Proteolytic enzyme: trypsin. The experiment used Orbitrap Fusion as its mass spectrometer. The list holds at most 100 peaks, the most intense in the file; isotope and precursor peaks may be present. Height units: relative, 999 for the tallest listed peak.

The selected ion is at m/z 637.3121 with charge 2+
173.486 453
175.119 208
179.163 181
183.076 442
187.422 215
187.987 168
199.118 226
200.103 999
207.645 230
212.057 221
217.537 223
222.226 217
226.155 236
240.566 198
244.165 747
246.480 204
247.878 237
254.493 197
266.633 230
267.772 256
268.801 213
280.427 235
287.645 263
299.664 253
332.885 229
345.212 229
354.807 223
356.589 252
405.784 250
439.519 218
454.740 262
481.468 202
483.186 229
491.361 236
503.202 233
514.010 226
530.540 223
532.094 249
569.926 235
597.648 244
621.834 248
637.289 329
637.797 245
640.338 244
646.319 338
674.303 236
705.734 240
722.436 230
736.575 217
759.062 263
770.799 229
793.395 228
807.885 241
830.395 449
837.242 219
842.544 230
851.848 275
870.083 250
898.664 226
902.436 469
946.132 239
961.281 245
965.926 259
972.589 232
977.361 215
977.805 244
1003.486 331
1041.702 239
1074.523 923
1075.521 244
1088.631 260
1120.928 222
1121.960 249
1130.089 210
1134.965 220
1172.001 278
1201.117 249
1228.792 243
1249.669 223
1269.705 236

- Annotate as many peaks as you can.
  y2 244.165, y3 345.212, y5 646.319, y7 902.436, y8 1003.486, y9 1074.523, b2 200.103, y2-H2O 226.155, b2-NH3 183.076, y9+i 1075.521

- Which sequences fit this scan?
  AQATQQDWTPK (99%)

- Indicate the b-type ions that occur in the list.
  b2.